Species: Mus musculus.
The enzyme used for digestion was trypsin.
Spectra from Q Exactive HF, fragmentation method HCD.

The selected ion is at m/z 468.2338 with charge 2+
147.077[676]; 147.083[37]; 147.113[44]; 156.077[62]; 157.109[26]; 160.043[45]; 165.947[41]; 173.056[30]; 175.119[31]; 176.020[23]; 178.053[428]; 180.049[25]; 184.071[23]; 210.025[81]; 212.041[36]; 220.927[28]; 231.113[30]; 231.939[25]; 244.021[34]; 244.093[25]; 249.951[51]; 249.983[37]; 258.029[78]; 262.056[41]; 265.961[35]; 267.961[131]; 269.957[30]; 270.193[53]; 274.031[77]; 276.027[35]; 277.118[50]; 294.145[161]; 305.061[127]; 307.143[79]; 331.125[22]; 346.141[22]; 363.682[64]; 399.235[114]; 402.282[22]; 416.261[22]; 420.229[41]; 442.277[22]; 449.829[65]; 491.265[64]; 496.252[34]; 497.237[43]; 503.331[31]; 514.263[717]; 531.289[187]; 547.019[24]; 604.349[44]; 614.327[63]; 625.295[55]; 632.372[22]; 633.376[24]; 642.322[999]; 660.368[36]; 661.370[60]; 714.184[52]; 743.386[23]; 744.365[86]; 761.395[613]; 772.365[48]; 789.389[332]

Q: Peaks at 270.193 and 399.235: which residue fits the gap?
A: The observed gap, 129.042, agrees with the residue mass of glutamate (E), 129.043.

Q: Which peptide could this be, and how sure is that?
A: RLEDQFQ
Estimated confidence: firm

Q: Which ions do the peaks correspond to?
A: 147.077 -> y1+, 244.093 -> int DQ, 270.193 -> b2+, 277.118 -> y2-NH3+, 294.145 -> y2+, 399.235 -> b3+, 496.252 -> b4-H2O+, 497.237 -> b4-NH3+, 514.263 -> b4+, 614.327 -> a5+, 625.295 -> b5-NH3+, 642.322 -> b5+, 761.395 -> a6+, 772.365 -> b6-NH3+, 789.389 -> b6+

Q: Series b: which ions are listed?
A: b2, b3, b4, b5 and b6.

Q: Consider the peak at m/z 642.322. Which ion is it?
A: The annotation at m/z 642.322 is b5+, which stands for the first 5 residues (RLEDQ), charge 1+.